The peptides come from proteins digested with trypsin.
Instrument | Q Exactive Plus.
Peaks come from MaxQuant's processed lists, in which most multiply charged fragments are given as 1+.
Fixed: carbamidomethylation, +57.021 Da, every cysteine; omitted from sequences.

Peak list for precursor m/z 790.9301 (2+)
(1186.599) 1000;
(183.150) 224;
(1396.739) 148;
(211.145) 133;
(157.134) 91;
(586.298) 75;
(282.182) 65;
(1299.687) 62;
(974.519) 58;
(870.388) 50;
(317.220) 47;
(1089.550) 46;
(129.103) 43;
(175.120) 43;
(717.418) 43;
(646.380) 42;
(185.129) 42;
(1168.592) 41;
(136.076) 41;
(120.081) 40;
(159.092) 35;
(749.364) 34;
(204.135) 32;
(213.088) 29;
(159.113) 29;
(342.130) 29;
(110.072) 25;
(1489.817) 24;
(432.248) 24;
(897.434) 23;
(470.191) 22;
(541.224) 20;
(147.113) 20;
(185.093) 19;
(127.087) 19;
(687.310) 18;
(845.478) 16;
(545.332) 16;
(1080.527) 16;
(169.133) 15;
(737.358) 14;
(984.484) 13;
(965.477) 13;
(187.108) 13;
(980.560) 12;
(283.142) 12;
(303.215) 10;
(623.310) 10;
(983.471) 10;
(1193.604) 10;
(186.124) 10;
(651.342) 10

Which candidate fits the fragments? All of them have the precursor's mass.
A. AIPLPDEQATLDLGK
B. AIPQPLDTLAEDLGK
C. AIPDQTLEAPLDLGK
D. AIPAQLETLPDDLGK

Best fit: A
For the b and y ions, the match counts are 15 for A, 8 for B, 9 for C and 8 for D.

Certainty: confident, 99%
Fragment assignments: 147.113: y1; 204.135: y2; 317.220: y3; 432.248: y4; 545.332: y5; 646.380: y6; 717.418: y7; 845.478: y8; 974.519: y9; 1089.550: y10; 1186.599: y11; 1299.687: y12; 1396.739: y13; 185.129: b2; 282.182: b3; 129.103: y1-H2O; 186.124: y2-H2O; 187.108: y2-NH3; 1168.592: y11-H2O; 157.134: a2; 183.150: int(IP-CO); 185.093: int(PD-CO); 211.145: int(IP); 213.088: int(PD); 342.130: int(PDE); 470.191: int(PDEQ); 541.224: int(PDEQA)